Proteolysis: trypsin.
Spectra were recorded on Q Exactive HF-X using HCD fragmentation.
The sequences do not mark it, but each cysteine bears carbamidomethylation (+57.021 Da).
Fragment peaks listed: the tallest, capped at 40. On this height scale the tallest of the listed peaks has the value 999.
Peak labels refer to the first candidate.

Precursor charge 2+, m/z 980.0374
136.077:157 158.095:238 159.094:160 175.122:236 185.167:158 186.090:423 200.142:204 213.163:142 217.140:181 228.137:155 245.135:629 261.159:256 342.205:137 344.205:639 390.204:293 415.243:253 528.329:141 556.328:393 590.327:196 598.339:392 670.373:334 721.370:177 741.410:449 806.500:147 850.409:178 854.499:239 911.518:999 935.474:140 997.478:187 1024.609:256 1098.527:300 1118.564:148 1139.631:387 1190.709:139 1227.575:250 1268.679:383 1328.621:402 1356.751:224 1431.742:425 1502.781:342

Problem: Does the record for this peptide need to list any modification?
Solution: No, nothing to report.

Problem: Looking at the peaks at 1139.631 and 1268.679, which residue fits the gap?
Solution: Gap 129.048: glutamate (E), residue mass 129.043.

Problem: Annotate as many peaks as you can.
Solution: 175.12 y1 +R, 556.33 y6, 670.37 y7 +N, 741.41 y8 +A, 854.50 y9 +L, 911.52 y10 +G, 1024.61 y11 +I, 1139.63 y12 +D, 1268.68 y13 +E, 1431.74 y14 +Y, 1502.78 y15 +A, 245.14 b2 +LM, 344.21 b3 +V, 528.33 b5 +IA, 935.47 b8 +YED, 158.10 y1-NH3, 217.14 a2, 185.17 internal VI-CO, 186.09 internal AN, 213.16 internal VI, 415.24 internal MVIA, 136.08 imm Y

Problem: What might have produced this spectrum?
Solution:
1. LMVIAYEDIGLANPAAAAR [very high, 99%]